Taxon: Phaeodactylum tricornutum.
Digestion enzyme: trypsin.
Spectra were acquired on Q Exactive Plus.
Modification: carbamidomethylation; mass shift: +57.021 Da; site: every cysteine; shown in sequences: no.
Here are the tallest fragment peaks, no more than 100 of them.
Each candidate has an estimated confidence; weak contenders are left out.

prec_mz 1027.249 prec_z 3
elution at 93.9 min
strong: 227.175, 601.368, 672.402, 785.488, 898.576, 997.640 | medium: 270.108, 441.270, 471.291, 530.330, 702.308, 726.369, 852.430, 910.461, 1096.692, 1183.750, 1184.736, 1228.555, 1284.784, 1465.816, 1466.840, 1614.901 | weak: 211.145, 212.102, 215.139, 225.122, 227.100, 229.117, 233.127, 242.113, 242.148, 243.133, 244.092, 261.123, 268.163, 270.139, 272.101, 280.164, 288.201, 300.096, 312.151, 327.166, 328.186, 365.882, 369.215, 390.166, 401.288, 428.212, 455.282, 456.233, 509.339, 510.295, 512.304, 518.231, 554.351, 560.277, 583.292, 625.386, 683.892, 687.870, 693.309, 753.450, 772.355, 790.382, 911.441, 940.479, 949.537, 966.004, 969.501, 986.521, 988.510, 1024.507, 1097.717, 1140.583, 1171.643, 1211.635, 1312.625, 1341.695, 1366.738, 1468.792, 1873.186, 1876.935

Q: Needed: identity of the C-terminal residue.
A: It is arginine (R).

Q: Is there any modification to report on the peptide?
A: No, none to report.

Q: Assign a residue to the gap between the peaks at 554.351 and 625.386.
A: The interval measures 71.035 and matches alanine (A), residue mass 71.037.

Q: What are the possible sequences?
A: LLVDLAQLQDKEVGDGTTSVVIIAAELLR
Certainty: very strong

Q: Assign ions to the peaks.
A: int(EL-CO) 215.139 | int(EL-H2O) 225.122 | b2 227.175 | int(DL) 229.117 | int(QL) 242.148 | int(EL) 243.133 | int(QD) 244.092 | y2 288.201 | y6-NH3²⁺ 328.186 | y3 401.288 | int(DLAQ) 428.212 | b4 441.270 | y4 530.330 | b5 554.351 | y5 601.368 | b6 625.386 | y6 672.402 | b12²⁺ 683.892 | b7 753.450 | y7 785.488 | y8 898.576 | b18-NH3²⁺ 940.479 | y9 997.640 | y10 1096.692 | y11 1183.750 | y12 1284.784 | b12 1366.738 | b13 1465.816 | y16 1614.901